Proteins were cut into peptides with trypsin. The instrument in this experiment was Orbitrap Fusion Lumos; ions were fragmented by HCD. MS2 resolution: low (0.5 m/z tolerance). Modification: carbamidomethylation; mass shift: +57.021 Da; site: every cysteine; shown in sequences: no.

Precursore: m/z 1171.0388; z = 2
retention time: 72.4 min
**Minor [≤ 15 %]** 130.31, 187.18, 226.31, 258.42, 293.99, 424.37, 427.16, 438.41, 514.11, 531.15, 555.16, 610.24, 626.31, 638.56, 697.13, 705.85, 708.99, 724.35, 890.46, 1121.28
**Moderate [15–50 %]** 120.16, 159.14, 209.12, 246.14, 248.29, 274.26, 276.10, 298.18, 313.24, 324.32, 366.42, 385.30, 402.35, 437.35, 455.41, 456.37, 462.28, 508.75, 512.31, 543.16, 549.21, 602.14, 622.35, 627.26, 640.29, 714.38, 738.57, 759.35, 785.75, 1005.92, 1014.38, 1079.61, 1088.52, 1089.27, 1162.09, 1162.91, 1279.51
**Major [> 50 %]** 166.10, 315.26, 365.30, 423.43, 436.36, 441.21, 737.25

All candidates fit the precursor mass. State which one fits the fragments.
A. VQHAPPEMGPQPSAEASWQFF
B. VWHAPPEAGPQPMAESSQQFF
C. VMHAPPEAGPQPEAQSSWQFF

VQHAPPEMGPQPSAEASWQFF, choice A.

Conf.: near certain, 99%
Fragment matches:
m/z 436.36: b4
m/z 365.30: b3
m/z 441.21: y3
m/z 166.10: y1
m/z 1088.52: b20 2+
m/z 159.14: immonium W
m/z 120.16: immonium F
m/z 714.38: y5
m/z 759.35: b7
m/z 627.26: y4
m/z 1162.09: precursor-H2O 2+
m/z 313.24: y2
m/z 437.35: b4 13C
m/z 366.42: b3 13C
m/z 890.46: b8
m/z 610.24: y4-NH3